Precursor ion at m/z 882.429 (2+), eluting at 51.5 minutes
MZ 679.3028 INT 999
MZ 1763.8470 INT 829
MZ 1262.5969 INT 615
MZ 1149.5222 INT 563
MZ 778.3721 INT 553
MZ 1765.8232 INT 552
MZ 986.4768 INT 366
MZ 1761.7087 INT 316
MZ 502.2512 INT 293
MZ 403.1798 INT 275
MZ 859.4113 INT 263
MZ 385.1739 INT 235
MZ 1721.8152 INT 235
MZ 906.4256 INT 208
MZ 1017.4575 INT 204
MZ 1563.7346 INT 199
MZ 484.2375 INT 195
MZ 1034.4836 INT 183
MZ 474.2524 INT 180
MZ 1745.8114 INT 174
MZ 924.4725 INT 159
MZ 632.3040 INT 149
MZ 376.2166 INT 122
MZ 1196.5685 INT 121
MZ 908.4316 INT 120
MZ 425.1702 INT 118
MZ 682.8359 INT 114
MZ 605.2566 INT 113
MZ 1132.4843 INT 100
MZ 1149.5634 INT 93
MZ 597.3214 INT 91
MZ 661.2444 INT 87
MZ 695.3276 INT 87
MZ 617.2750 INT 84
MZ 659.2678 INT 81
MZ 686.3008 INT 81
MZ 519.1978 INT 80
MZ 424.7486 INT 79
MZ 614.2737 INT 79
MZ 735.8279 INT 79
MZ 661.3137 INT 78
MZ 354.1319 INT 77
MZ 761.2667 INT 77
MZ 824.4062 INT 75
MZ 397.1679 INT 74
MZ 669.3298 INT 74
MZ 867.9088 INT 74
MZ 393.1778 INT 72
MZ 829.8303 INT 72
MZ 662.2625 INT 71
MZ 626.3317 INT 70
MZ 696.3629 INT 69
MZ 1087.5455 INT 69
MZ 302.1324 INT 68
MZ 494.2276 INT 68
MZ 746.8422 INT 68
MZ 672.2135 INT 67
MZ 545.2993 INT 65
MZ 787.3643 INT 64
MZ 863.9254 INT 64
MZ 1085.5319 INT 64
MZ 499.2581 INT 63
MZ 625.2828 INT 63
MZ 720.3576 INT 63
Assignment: TVSDVLDQQVGQTDMK
Confidence: 99%
Mods: none
Molecular formula: C72H122N20O29S
Calculated mass: 1762.8407 Da
Matched intensity: 58%
Backbone bonds with an ion: 10 of 15
Neutral mass: 1762.843 Da
Order taken from the database: T1-V2, S3-D4, G11-Q12, D14-K16
Fragment matches: int(VSD) at 302.1324, b4-H2O at 385.1739, y3 at 393.1778, b4 at 403.1798, a5 at 474.2524, b5-H2O at 484.2375, y4 at 494.2276, b5 at 502.2512, b6-H2O at 597.3214, y5-NH3 at 605.2566, y6 at 679.3028, y7 at 778.3721, y8 at 906.4256, b9 at 986.4768, y9-NH3 at 1017.4575, y9 at 1034.4836, b10 at 1085.5319, y10-NH3 at 1132.4843, y10 at 1149.5222, y11 at 1262.5969, y14 at 1563.7346, precursor at 1763.8470

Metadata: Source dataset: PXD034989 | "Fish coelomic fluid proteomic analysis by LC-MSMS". The enzyme used for digestion was trypsin. The data come from timsTOF Pro.